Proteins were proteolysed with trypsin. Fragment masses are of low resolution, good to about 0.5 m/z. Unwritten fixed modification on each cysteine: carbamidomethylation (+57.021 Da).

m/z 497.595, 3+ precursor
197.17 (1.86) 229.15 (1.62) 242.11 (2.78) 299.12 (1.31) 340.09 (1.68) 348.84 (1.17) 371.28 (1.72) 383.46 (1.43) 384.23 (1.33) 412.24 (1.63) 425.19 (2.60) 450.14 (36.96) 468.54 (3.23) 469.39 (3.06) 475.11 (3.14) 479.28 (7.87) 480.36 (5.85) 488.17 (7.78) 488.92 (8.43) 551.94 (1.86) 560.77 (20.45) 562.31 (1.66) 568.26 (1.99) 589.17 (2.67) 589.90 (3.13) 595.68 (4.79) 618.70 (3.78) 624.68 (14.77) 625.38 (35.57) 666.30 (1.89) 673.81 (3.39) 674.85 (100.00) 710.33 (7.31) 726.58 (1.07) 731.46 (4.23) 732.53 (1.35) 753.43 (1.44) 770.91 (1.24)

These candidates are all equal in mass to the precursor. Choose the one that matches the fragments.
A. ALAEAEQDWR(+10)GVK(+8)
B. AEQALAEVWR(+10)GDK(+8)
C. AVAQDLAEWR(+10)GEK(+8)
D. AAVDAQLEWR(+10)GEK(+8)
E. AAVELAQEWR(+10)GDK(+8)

The answer is AAVELAQEWR(+10)GDK(+8), option E. Match counts for b and y ions: 2 for A, 2 for B, 3 for C, 6 for D and 8 for E.

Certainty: firm, 99%
Fragment annotation: 242.11 = b3, 450.14 = y11+++, 560.77 = y9++, 625.38 = y10++, 674.85 = y11++, 710.33 = y12++